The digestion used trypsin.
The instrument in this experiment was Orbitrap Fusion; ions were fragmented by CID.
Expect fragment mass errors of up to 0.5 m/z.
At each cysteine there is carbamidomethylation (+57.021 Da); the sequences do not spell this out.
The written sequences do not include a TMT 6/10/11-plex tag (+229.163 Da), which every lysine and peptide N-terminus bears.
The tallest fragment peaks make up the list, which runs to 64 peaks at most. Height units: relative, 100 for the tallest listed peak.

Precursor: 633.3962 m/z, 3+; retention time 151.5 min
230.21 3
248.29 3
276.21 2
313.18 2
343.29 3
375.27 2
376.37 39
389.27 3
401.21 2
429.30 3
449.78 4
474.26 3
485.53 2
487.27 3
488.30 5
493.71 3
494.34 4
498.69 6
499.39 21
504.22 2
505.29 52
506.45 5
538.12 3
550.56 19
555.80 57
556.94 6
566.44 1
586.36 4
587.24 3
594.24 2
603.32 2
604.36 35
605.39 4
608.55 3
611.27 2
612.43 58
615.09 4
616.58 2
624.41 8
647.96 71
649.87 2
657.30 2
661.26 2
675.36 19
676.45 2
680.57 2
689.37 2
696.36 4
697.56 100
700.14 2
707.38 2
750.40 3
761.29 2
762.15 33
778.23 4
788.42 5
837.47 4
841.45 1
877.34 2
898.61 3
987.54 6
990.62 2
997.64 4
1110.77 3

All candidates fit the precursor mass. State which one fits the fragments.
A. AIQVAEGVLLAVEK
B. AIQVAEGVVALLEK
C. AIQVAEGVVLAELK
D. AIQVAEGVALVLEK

Option A. How many b and y ions match? 10 for A, 6 for B, 6 for C and 6 for D.

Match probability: 0.99
Fragment assignments:
697.56,b12++
647.96,b11++
612.43,b10++
555.80,b9++
505.29,y2
376.37,y1
604.36,y3
762.15,b13++
499.39,b8++
675.36,y4
624.41,b4-NH3
506.45,y2 iso1
488.30,y2-NH3
788.42,y5
605.39,y3 iso1
449.78,b7++
586.36,y3-H2O
997.64,b8
487.27,y2-H2O
1110.77,b9
898.61,b7
676.45,y4 iso1